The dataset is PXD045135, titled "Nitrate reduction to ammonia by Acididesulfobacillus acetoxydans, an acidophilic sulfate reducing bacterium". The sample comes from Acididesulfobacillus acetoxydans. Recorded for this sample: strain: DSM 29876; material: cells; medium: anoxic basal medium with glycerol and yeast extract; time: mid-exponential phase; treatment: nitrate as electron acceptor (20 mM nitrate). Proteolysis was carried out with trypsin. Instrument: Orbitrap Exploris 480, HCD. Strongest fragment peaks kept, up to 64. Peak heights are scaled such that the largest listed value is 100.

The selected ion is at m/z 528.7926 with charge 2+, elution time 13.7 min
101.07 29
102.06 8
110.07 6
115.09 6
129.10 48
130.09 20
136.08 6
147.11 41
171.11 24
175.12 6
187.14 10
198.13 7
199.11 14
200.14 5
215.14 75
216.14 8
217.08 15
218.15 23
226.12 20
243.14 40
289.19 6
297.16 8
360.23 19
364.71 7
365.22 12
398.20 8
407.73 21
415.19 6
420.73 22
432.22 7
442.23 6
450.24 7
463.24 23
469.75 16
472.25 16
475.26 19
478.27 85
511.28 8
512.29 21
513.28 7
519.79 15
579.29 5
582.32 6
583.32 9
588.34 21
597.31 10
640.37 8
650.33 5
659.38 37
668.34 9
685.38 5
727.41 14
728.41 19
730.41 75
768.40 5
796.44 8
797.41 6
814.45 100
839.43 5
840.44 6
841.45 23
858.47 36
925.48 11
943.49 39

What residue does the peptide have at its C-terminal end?
K (lysine).

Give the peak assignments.
E immonium (102.06) | y1-H2O+ (129.10) | y1-NH3+ (130.09) | y1+ (147.11) | y2-H2O+ (200.14) | a2+ (215.14) | internal ES (217.08) | y2+ (218.15) | b2+ (243.14) | y3+ (365.22) | y7++ (407.73) | internal SSKF (450.24) | y8-H2O++ (463.24) | y8++ (472.25) | y4+ (512.29) | precursor-H2O++ (519.79) | y6+ (727.41) | y7-H2O+ (796.44) | y7+ (814.45) | b7+ (839.43) | y8-H2O+ (925.48) | y8+ (943.49)

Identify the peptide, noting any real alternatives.
LESSKFFAK
Reliability: very strong, 99%
Other contenders: n/a

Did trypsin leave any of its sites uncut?
1 found, after K5.

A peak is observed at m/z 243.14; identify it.
The peak at m/z 243.14 is b2+: the first 2 residues (LE), charge 1+.

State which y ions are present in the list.
y1, y2, y3, y4, y6, y7 and y8.